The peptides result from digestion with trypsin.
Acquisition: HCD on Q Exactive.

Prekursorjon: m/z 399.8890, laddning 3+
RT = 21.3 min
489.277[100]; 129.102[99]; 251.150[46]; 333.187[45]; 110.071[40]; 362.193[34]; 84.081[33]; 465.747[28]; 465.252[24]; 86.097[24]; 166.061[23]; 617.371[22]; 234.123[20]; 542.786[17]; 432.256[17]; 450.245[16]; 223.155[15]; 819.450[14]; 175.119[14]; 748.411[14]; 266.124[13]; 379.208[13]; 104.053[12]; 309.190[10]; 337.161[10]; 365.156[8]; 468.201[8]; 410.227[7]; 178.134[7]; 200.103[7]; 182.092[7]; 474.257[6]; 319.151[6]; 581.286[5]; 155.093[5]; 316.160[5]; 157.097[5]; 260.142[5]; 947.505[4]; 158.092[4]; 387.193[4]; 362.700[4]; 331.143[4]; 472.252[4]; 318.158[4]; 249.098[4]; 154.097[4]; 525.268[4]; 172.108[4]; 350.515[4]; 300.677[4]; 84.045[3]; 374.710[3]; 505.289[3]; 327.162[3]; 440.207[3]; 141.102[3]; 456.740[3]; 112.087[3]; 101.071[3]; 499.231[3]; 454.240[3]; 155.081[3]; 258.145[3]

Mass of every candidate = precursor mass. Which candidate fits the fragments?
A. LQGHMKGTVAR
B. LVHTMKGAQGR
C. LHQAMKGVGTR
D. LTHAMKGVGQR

Final answer: C, LHQAMKGVGTR.

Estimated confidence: 99%
Annotated peaks:
84.045 → imm Q-NH3
84.081 → imm K-NH3
86.097 → imm L/I
101.071 → imm Q
104.053 → imm M
110.071 → imm H
112.087 → imm R-NH3
129.102 → int. GV-CO
157.097 → int. GV
158.092 → y1-NH3
172.108 → int. QA-CO
175.119 → y1
200.103 → int. QA
223.155 → a2
251.150 → b2
258.145 → int. VGT
260.142 → int. MK
266.124 → int. HQ
300.677 → y6-NH3^2
309.190 → y6^2
316.160 → y3-NH3
331.143 → int. QAM
333.187 → y3
337.161 → int. HQA
362.193 → y10^3
374.710 → y7^2
379.208 → b3
410.227 → y8^2
432.256 → y4
450.245 → b4
465.252 → y9-H2O^2
465.747 → y9-NH3^2
468.201 → int. HQAM
472.252 → y5-NH3
474.257 → y9^2
489.277 → y5
542.786 → y10^2
581.286 → b5
617.371 → y6
748.411 → y7
819.450 → y8
947.505 → y9